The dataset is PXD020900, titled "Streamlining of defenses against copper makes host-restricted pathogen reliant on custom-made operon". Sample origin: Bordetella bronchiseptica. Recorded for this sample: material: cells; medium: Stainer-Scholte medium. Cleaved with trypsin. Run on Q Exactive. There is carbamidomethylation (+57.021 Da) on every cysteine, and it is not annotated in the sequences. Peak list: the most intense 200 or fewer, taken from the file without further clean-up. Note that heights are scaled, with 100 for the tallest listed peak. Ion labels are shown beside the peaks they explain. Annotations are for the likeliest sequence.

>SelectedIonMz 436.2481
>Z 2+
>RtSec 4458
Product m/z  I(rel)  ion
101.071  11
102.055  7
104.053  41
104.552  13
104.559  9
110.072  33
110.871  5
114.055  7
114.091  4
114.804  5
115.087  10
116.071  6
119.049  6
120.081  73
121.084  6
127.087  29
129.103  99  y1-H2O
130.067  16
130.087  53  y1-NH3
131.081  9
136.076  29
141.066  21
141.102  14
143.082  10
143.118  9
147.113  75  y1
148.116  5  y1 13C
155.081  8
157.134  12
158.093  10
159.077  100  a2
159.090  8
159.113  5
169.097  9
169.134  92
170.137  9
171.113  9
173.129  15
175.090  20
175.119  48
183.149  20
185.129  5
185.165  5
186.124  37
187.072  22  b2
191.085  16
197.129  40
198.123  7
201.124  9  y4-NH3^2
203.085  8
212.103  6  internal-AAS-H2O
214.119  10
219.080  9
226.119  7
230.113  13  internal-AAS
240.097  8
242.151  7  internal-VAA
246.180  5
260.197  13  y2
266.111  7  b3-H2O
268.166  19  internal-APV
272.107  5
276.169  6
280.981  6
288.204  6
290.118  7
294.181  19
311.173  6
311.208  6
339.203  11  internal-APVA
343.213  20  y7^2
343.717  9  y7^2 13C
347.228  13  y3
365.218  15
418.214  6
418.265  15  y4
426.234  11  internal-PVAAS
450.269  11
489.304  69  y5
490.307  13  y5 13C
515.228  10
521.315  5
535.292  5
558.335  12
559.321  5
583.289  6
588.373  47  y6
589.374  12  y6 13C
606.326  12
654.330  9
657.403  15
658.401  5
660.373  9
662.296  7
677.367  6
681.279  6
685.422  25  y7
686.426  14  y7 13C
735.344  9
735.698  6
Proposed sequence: DAPVAASLK
Confidence: confident, 99%
Mods: none
Formula: C38H66N10O13
Theoretical neutral mass: 870.4811 Da
Mass error: +0.6 ppm
Bond coverage: 7 of 8
Source protein: ABC transporter, phosphonate, periplasmic substrate-binding protein (L490_2609, A0ABR4RD72)
Species: Bordetella bronchiseptica
Order not shown by the fragments: D1-A2
Another precursor seems to contribute: M(+15.99)AASMAFK (2+, m/z 436.70): b2 219.080, b3 290.118, y2 294.181, y3 365.218, y5 583.289, y6 654.330